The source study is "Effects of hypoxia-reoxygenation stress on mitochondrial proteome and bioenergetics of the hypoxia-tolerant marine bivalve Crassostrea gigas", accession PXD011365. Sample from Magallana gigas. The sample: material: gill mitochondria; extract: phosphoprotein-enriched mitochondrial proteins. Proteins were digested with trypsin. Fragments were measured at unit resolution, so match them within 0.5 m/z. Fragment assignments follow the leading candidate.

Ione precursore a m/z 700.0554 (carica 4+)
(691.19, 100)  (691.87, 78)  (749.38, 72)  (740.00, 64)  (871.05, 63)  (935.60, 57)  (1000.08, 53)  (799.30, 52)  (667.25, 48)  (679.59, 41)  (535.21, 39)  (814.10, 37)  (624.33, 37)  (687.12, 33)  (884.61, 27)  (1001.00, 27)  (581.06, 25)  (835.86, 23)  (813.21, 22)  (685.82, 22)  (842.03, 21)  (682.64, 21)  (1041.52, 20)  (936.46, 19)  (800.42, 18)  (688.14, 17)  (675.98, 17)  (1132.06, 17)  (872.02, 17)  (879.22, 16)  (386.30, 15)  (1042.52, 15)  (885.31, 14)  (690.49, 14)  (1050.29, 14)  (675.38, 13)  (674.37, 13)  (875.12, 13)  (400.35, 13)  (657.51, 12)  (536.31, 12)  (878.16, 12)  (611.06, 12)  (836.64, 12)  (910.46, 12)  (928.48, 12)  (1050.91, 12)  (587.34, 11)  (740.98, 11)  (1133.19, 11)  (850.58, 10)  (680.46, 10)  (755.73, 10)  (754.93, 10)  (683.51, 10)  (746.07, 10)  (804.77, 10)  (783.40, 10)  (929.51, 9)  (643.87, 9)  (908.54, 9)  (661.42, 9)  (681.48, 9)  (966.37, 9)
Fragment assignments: b12++ = 740.00, b14++ = 871.05, b15++ = 935.60, b16++ = 1000.08, y6 = 799.30, b16+++ = 667.25, y4 = 535.21, b15+++ = 624.33, y6 M+1 = 800.42, b18++ = 1132.06, b11++ = 675.38, y6++ = 400.35, y4 M+1 = 536.31, b10++ = 611.06, y14++ or y7-H2O = 910.46, y7 = 928.48
Peptide call: FSDKNEEKELEEFDEETYMEQK
Conf.: confident, 99%
Precursor error: -1.3 ppm
Explained intensity: 35%
Bond coverage: 7 of 21
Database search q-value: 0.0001
Stretches of unproven order: F1-L10, F13-D14, T17-Y18, M19-K22